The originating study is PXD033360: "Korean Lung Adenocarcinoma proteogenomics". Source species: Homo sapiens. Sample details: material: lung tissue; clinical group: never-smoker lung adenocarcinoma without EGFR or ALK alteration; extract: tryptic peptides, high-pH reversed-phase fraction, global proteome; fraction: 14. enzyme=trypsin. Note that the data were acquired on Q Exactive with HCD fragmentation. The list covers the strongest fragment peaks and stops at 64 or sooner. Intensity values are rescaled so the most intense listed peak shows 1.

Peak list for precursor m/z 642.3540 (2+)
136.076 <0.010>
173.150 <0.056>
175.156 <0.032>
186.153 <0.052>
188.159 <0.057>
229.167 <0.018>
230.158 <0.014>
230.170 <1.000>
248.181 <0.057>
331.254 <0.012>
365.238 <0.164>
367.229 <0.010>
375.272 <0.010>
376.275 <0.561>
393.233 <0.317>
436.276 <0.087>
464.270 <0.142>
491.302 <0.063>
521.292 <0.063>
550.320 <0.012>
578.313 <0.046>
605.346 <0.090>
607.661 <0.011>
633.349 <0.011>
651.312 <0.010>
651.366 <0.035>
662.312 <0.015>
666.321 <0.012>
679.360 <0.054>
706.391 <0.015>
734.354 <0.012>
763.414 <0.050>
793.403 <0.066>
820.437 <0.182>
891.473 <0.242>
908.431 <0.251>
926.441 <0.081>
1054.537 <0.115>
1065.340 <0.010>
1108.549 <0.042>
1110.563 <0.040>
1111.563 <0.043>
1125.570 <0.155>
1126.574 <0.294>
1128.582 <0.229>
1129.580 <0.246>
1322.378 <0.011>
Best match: (+229.16)-YAGGTNDK(+229.16) [0.99]
Modifications: a TMT 6/10/11-plex tag on the N-terminus and a TMT 6/10/11-plex tag on K8 | Elemental formula: C50[13C]8H92N12[15N]2O18 | Error: +0.9 ppm | Explained intensity: 68% | Backbone bonds with an ion: 7 of 7 | Protein: Heme-binding protein 1 (HEBP1, Q9NRV9) | Protein positions: 65-72 | Protein's organism: Homo sapiens | Precursor neutral mass: 1282.693 Da | Stretches of unproven order: none
Ions assigned: 136.076 (imm(Y)); 230.170 (cleaved tag); 365.238 (a(1)); 376.275 (y(1)); 393.233 (b(1)); 436.276 (a(2)); 464.270 (b(2)); 491.302 (y(2)); 521.292 (b(3)); 550.320 (a(4)); 578.313 (b(4)); 605.346 (y(3)); 633.349 (prec-H2O++); 651.366 (a(5)); 679.360 (b(5)); 706.391 (y(4)); 763.414 (y(5)); 793.403 (b(6)); 820.437 (y(6)); 891.473 (y(7)); 908.431 (b(7))